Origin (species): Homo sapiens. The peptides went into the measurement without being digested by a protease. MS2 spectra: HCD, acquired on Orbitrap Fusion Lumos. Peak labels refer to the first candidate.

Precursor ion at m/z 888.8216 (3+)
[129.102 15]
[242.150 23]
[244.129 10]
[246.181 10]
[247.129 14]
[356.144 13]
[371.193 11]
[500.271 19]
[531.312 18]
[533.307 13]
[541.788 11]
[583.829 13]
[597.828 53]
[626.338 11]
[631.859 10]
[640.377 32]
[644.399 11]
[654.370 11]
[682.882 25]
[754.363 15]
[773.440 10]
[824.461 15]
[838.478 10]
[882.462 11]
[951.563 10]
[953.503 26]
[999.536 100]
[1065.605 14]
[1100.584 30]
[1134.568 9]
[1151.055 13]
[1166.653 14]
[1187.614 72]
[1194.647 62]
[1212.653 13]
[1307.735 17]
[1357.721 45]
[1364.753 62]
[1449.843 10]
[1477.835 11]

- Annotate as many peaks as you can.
  242.150: b2
244.129: int(DK)
246.181: y2
356.144: int(PEE)
371.193: b3
500.271: y9(2+)
531.312: y5
533.307: b9(2+)
541.788: y10-H2O(2+)
597.828: b10(2+)
640.377: b5
644.399: y6
654.370: b11(2+)
682.882: b12(2+)
773.440: y7
824.461: b15-H2O(2+)
838.478: b7
951.563: b8
999.536: y9
1065.605: b9
1100.584: y10
1166.653: a10
1187.614: y11
1194.647: b10
1307.735: b11
1357.721: y13
1364.753: b12
1449.843: a13
1477.835: b13

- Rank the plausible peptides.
  IQELRPTLNELGISTPEELGLDKV (99%)

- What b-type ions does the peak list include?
  b2, b3, b5, b7, b8, b9, b10, b11, b12 and b13.

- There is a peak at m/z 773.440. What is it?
  m/z 773.440 is labelled y7, which refers to the last 7 residues (ELGLDKV), charge 1+.